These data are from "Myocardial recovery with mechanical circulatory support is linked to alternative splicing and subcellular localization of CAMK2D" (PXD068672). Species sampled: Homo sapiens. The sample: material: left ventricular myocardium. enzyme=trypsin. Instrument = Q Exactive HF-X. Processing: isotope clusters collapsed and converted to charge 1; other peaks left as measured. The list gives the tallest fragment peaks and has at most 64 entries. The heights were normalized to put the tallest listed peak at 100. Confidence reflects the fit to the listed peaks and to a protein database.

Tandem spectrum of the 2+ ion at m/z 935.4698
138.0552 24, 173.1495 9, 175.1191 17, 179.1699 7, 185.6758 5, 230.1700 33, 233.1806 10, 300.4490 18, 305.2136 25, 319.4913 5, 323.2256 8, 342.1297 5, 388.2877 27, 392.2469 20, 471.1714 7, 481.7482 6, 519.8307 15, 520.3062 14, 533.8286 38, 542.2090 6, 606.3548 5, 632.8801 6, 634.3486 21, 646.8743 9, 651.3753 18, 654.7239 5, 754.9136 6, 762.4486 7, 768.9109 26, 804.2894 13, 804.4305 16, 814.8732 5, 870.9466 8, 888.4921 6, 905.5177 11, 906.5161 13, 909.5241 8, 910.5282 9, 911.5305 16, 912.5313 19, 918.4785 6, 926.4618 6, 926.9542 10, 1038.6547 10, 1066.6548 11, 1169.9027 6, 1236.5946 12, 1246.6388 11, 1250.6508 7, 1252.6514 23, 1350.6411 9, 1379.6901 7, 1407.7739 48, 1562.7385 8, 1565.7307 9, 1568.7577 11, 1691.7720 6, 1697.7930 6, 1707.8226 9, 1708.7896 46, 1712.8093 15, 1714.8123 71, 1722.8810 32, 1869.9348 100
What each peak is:
804.2894 y7
1236.5946 y8 +K[+304.2071]
1350.6411 y9 +N
392.2469 b1 +[+304.2071]-S
520.3062 b2 +Q
634.3486 b3 +N
1066.6548 b4 +K[+304.2071]
646.8743 b6^2+ +PE
1407.7739 b7 +D
768.9109 b8^2+ +E
804.4305 b9^2+ +A
1722.8810 b10 +D
606.3548 a3
1038.6547 a4
926.4618 parent-H2O^2+
926.9542 parent-NH3^2+
1869.9348 parent
342.1297 PED internal
471.1714 PEDE internal
542.2090 PEDEA internal
305.2136 intact tag
ID: [+304.2071]-SQNK[+304.2071]PEDEADE
Confidence in the match: near certain, 99%
Other contenders: none found
Modified residues: a TMTpro tag on the N-terminus and a TMTpro tag on K4
Elemental formula: C65[13C]14H126N16[15N]4O31
Matched intensity: 40%
Cleavages seen: 9 of 10
From protein: LIM domain-binding protein 3 (LDB3, O75112)
Specificity: one end was not made by the enzyme